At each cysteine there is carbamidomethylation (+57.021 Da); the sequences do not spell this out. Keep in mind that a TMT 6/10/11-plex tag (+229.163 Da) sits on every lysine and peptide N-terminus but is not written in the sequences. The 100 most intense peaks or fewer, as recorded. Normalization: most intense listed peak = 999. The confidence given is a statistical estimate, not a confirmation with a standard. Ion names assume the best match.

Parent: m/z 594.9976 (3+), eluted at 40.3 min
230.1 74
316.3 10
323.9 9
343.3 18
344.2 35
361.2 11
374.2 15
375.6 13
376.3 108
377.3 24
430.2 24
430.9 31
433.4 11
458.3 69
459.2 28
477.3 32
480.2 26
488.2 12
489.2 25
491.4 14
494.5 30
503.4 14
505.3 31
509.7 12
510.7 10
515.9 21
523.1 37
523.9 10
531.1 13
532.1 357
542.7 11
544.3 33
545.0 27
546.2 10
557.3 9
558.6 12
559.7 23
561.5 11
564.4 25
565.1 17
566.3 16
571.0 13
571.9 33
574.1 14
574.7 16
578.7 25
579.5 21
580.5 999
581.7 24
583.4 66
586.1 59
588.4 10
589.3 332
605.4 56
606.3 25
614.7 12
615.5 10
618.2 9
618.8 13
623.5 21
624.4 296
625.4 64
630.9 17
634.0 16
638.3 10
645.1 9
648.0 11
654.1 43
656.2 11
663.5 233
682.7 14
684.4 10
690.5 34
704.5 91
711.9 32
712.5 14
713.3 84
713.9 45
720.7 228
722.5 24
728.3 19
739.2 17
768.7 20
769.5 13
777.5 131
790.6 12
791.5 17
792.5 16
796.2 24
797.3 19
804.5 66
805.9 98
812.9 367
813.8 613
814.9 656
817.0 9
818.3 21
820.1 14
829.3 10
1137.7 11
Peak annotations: {"376.3": "y1", "477.3": "y2", "624.4": "y3", "818.3": "y5", "515.9": "y7++", "663.5": "y10++", "720.7": "y11++", "344.2": "b1", "458.3": "b2", "580.5": "b9++", "704.5": "b11++", "430.2": "a2", "589.3": "precursor-H2O+++", "377.3": "y1 isotope", "625.4": "y3 isotope"}
Likeliest peptide: NNPPTLVGDFTK with a sodium ion in place of a proton (+21.982 Da); the site is not settled
Estimated confidence: high, 90%
Protein: Serine/threonine-protein kinase 26 (STK26, Q9P289); Residues: 234-245; Protein's organism: Homo sapiens; Measured neutral mass: 1781.971 Da

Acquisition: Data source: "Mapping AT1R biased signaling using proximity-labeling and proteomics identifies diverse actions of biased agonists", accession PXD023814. Sample: Homo sapiens. Experimental condition: material: cells (streptavidin-enriched proximity-labeled proteins); genotype: doxycycline-inducible AT1R-APEX overexpression; extract: biotin-streptavidin enrichment; method: TMT multiplexed labeling, Orbitrap. Enzyme: trypsin. Fragmentation | CID. The fragment scans are low resolution (about ±0.5 m/z).